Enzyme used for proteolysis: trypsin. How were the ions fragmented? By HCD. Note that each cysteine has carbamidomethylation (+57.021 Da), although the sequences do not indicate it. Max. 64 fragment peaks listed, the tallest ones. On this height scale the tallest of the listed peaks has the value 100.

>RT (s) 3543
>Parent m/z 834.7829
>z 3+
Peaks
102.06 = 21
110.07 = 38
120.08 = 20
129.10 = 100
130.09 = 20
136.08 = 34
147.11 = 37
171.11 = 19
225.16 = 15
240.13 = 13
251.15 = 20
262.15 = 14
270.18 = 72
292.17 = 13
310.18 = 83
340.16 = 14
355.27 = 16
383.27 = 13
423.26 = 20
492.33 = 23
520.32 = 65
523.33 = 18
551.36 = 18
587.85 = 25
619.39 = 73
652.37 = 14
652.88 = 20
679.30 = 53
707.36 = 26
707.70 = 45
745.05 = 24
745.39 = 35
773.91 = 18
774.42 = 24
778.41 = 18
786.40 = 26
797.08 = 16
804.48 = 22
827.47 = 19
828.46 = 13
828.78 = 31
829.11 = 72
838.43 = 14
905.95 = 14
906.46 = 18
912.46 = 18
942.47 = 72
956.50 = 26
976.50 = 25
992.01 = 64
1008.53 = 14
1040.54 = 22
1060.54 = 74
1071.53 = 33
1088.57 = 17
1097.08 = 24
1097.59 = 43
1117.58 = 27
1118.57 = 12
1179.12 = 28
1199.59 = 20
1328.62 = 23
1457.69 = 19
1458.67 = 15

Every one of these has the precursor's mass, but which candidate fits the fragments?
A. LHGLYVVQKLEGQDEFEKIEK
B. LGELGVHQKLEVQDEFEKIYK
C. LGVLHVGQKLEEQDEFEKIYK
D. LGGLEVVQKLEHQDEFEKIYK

Result: C, LGVLHVGQKLEEQDEFEKIYK. Series b and y, matched ions: 2 for A, 15 for B, 27 for C and 15 for D.

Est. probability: 99%
Annotation: 102.06 imm. E, 110.07 imm. H, 120.08 imm. F, 129.10 y1-H2O, 130.09 y1-NH3, 136.08 imm. Y, 147.11 y1, 171.11 b2, 251.15 internal-LH, 270.18 b3, 292.17 y2-H2O, 310.18 y2, 355.27 a4, 383.27 b4, 423.26 y3, 492.33 a5, 520.32 b5, 523.33 b10++, 551.36 y4, 587.85 b11++, 619.39 b6, 652.37 b12++, 773.91 b14++, 774.42 b14++ isotope, 797.08 y20+++, 804.48 b8, 827.47 y6, 828.78 precursor-H2O+++, 829.11 precursor-NH3+++, 838.43 b15++, 942.47 y15++, 956.50 y7, 976.50 b17++, 992.01 y16++, 1040.54 b18++, 1060.54 y17++, 1071.53 y8, 1088.57 b19-NH3++, 1097.08 b19++, 1097.59 b19++ isotope, 1199.59 y9, 1328.62 y10, 1457.69 y11